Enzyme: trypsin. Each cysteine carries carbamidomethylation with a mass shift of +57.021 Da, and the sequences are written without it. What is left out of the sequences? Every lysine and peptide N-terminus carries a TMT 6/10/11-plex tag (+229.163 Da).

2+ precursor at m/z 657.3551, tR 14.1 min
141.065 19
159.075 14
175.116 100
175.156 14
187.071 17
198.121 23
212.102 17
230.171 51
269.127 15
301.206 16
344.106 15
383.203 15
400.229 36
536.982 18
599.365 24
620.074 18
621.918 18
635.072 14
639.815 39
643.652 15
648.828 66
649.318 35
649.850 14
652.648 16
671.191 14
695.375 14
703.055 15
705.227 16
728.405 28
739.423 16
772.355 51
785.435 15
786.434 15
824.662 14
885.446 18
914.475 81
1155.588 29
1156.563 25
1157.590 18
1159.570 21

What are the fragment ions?
y1	175.116
y3	400.229
y7	772.355
y8	885.446
b1	301.206
b4	599.365
b5	728.405
b6	785.435
b7	914.475
y3-NH3	383.203
whole tag	230.171
b6 isotope	786.434

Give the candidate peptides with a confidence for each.
1. AQLGEGEPQR	99%

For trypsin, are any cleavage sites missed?
No missed cleavages.